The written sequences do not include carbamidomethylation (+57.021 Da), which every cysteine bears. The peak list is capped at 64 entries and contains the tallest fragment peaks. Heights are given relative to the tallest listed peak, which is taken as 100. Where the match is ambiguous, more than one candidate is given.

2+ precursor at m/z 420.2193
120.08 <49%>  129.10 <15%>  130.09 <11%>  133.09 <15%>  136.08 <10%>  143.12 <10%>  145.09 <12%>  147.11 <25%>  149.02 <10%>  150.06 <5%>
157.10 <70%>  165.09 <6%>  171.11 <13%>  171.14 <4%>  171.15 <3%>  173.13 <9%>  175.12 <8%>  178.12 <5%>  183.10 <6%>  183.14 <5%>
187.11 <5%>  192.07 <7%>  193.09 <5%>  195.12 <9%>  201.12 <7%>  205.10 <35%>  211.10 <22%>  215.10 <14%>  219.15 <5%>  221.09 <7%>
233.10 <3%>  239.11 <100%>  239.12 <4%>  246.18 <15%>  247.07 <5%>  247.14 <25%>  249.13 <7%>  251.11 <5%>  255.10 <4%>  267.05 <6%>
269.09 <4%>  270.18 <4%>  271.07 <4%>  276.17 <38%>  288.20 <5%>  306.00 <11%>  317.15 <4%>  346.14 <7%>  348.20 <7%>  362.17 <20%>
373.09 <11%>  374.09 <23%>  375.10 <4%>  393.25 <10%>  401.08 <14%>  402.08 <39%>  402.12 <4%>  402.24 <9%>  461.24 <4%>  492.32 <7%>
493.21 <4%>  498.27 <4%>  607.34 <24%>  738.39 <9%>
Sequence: TMDVFVK (0.99)
Mods: none; Formula: C38H62N8O11S; Calculated mass: 838.4259 Da; Intensity explained: 28%; Backbone bonds with an ion: 6 of 6; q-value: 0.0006; From protein: DNA-dependent protein kinase catalytic subunit (PRKDC, P78527); Location: 4001-4007; Organism: Homo sapiens; Neutral mass: 838.424 Da; Cleavage: one end was not made by the enzyme; Stretches of unproven order: none
Fragment assignments:
120.08 <49%> [imm. F]  129.10 <15%> [y1-18]  130.09 <11%> [y1-17]  133.09 <15%> [unknown]  136.08 <10%> [unknown]  143.12 <10%> [unknown]  145.09 <12%> [unknown]  147.11 <25%> [y1]  149.02 <10%> [unknown]  150.06 <5%> [unknown]
157.10 <70%> [unknown]  165.09 <6%> [unknown]  171.11 <13%> [unknown]  171.14 <4%> [unknown]  171.15 <3%> [unknown]  173.13 <9%> [unknown]  175.12 <8%> [unknown]  178.12 <5%> [unknown]  183.10 <6%> [unknown]  183.14 <5%> [unknown]
187.11 <5%> [unknown]  192.07 <7%> [unknown]  193.09 <5%> [unknown]  195.12 <9%> [unknown]  201.12 <7%> [unknown]  205.10 <35%> [a2]  211.10 <22%> [unknown]  215.10 <14%> [unknown]  219.15 <5%> [unknown]  221.09 <7%> [unknown]
233.10 <3%> [b2]  239.11 <100%> [unknown]  239.12 <4%> [unknown]  246.18 <15%> [y2]  247.07 <5%> [unknown]  247.14 <25%> [unknown]  249.13 <7%> [unknown]  251.11 <5%> [unknown]  255.10 <4%> [unknown]  267.05 <6%> [unknown]
269.09 <4%> [unknown]  270.18 <4%> [unknown]  271.07 <4%> [unknown]  276.17 <38%> [unknown]  288.20 <5%> [unknown]  306.00 <11%> [unknown]  317.15 <4%> [unknown]  346.14 <7%> [int. MDV]  348.20 <7%> [unknown]  362.17 <20%> [int. DVF]
373.09 <11%> [unknown]  374.09 <23%> [unknown]  375.10 <4%> [unknown]  393.25 <10%> [y3]  401.08 <14%> [unknown]  402.08 <39%> [unknown]  402.12 <4%> [unknown]  402.24 <9%> [unknown]  461.24 <4%> [int. DVFV]  492.32 <7%> [y4]
493.21 <4%> [int. MDVF]  498.27 <4%> [unknown]  607.34 <24%> [y5]  738.39 <9%> [y6]

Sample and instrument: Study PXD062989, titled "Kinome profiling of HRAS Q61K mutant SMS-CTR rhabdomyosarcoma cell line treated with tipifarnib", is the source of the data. Sampled organism(s): Homo sapiens. Protease: trypsin. Which instrument and fragmentation? Q Exactive HF and HCD.